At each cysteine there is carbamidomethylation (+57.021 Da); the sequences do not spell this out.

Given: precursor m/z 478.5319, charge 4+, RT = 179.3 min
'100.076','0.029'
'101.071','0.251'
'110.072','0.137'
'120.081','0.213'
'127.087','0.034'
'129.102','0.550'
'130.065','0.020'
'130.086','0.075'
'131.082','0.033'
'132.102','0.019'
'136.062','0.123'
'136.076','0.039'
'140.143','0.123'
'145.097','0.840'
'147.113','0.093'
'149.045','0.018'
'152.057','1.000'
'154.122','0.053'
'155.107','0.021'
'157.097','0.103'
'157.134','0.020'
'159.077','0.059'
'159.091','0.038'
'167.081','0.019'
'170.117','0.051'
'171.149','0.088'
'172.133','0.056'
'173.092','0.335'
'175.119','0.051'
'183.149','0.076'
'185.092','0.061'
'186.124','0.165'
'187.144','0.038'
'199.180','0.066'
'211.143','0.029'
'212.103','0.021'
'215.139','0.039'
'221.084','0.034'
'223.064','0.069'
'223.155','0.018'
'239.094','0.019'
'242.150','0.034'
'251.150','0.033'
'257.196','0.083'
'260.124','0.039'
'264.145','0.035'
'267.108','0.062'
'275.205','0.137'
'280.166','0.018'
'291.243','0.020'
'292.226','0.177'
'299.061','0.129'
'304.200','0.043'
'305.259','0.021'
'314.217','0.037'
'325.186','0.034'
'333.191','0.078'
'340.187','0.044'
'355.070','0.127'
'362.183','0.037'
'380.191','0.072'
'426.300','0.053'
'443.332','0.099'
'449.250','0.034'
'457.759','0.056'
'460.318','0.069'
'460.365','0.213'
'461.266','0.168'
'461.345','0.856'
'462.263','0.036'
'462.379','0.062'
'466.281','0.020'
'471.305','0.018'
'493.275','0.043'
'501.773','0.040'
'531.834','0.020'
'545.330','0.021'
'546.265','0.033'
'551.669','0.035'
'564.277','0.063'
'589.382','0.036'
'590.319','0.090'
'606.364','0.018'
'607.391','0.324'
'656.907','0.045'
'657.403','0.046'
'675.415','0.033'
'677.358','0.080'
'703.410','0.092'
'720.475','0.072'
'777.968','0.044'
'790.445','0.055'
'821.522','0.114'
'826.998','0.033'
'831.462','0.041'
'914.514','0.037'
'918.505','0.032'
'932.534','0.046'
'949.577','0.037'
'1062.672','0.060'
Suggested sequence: TASPLEHILQTLFGKKK
Confidence in the match: very high
Mods: none
Theoretical neutral mass: 1910.0989 Da
Cleavages seen: 12 of 16
Protein match: Death-inducer obliterator 1 (DIDO1, Q9BTC0)
Position in protein: 1310-1326
Species: Homo sapiens
Measured neutral mass: 1910.098 Da
Annotated peaks:
  101.07 Q immonium
  110.07 H immonium
  120.08 F immonium
  129.10 y1-H2O
  130.09 y1-NH3
  145.10 a2
  147.11 y1
  173.09 b2
  257.20 y2-H2O
  260.12 b3
  275.21 y2
  304.20 y5²⁺
  314.22 int. GKK
  333.19 int. FGK
  340.19 int. PLE
  362.18 int. LEH-H2O
  380.19 int. LEH
  460.32 y4
  493.28 int. LEHI
  531.83 y9²⁺
  607.39 y5
  656.91 y11²⁺
  657.40 y11²⁺ isotope
  703.41 int. PLEHIL
  720.48 y6
  777.97 y13²⁺
  821.52 y7
  949.58 y8
  1062.67 y9

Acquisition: The material is from Homo sapiens. Sample conditions: material: peripheral blood mononuclear cells; treatment: untreated control; extract: nuclear proteins; method: Q Exactive LC-MS/MS. Cleavage enzyme: trypsin. The peptide ions were fragmented by HCD.